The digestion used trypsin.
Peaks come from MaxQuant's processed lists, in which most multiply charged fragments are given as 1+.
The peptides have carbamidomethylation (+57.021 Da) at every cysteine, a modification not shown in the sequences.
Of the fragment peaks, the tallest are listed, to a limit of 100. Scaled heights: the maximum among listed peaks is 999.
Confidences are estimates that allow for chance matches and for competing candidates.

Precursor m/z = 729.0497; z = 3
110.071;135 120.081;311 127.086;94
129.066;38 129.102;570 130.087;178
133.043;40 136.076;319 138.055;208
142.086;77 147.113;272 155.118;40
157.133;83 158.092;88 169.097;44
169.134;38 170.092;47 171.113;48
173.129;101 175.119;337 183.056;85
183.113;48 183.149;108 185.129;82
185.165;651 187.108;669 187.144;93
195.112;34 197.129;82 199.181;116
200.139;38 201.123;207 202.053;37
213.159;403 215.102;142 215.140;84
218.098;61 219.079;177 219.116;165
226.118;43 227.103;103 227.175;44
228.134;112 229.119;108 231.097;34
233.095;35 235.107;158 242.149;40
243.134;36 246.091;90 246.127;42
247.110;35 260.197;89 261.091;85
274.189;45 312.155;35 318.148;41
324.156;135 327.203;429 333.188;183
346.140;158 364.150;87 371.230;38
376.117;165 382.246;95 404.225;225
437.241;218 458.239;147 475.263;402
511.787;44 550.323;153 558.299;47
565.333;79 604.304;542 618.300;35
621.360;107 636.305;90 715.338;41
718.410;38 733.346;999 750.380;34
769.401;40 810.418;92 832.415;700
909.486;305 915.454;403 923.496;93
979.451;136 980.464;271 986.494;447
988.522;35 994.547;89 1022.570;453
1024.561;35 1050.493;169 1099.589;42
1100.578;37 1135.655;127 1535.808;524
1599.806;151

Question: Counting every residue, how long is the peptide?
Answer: The peptide is 20 residues long.

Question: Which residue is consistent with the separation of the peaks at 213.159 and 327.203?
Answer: Observed difference: 114.044. Matching residue: asparagine (N). Residue mass: 114.043.

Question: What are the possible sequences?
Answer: VLNMKPPEILAM[+15.9949]VEEAAGTR, 0.99

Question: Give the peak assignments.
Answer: 175.119 is y1 +R, 333.188 is y3 +GT, 404.225 is y4 +A, 475.263 is y5 +A, 604.304 is y6 +E, 733.346 is y7 +E, 832.415 is y8 +V, 979.451 is y9 +M[+15.9949], 1050.493 is y10 +A, 1599.806 is y15, 213.159 is b2 +VL, 327.203 is b3 +N, 458.239 is b4 +M, 909.486 is b8, 1022.570 is b9 +I, 511.787 is b9^2, 1135.655 is b10 +L, 158.092 is y1-NH3, 715.338 is y7-H2O, 915.454 is y9-CH4SO, 986.494 is y10-CH4SO, 1535.808 is y15-CH4SO, 185.165 is a2, 129.066 is AG internal, 157.133 is LA-CO internal, 185.129 is LA internal, 195.112 is PP internal, 199.181 is IL-CO internal, 200.139 is LN-CO internal, 201.123 is VE-CO internal, 215.140 is EI-CO internal, 218.098 is NM-CO internal, 219.079 is AM[+15.9949] internal, 219.116 is M[+15.9949]V-CO internal, 227.103 is PE internal, 227.175 is IL internal, 228.134 is LN internal, 229.119 is VE internal, 243.134 is EI internal, 246.091 is NM internal, 247.110 is M[+15.9949]V internal, 318.148 is AM[+15.9949]V internal, 324.156 is PPE internal, 437.241 is PPEI internal, 550.323 is PPEIL internal, 621.360 is PPEILA internal

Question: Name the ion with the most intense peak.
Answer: That's y7 at m/z 733.346, in other words the last 7 residues (EEAAGTR), charge 1+.

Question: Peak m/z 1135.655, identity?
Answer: The ion observed at m/z 1135.655 is b10. It represents the first 10 residues (VLNMKPPEIL), charge 1+.

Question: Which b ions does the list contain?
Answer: b2, b3, b4, b8, b9 and b10.

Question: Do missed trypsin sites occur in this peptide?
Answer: No.